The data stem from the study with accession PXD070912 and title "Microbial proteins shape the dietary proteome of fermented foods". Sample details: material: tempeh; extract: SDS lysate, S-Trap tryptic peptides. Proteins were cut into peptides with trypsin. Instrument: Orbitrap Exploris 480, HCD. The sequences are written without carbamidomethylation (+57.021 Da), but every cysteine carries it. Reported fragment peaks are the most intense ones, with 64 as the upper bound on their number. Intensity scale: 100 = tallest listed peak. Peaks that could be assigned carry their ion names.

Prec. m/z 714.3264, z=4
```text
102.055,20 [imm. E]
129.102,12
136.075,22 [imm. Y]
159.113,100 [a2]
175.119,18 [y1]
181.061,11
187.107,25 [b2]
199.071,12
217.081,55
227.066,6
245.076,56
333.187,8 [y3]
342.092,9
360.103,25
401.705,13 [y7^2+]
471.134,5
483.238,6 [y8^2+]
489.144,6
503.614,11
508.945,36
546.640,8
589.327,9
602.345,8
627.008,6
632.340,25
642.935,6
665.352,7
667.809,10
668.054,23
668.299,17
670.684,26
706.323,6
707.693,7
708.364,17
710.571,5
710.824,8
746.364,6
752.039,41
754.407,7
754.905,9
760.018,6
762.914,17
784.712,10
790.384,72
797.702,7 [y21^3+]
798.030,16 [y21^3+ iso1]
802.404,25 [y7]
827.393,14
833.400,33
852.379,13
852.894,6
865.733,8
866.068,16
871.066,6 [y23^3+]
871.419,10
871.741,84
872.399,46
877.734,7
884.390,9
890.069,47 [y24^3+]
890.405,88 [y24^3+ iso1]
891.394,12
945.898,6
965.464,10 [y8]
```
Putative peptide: SVGGYNDDTNKQHDTTGVYPEKDTGR 90%
Modifications: none; Molecular formula: C118H180N36O47; Precursor error: -1.3 ppm; Backbone bonds with an ion: 7 of 25; Neutral mass: 2853.276 Da